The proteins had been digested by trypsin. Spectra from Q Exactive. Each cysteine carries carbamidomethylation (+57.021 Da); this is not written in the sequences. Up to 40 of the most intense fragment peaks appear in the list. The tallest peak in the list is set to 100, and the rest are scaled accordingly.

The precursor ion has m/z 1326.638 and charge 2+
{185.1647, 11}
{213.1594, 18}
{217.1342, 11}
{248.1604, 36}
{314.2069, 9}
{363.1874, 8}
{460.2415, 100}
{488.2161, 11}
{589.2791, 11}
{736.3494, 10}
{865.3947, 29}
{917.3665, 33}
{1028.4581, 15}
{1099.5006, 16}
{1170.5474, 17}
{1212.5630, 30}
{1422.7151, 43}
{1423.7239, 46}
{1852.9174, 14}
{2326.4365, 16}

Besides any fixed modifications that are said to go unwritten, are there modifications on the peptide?
None.

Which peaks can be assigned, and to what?
  248.1604 y2 +TK
  363.1874 y3 +D
  460.2415 y4 +P
  589.2791 y5 +E
  736.3494 y6 +F
  865.3947 y7 +E
  1028.4581 y8 +Y
  1099.5006 y9 +A
  1422.7151 y12 +PLL
  213.1594 b2 +VI
  314.2069 b3 +T
  185.1647 a2
  488.2161 int PFGGE
  1423.7239 y12 iso1

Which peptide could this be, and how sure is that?
VITPFGGEGENEPLLAYEFEPDTK (confidence 0.99)

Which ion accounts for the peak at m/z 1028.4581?
For m/z 1028.4581, the assignment is y8: the last 8 residues (YEFEPDTK), charge 1+.

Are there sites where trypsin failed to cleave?
Missed sites: 0.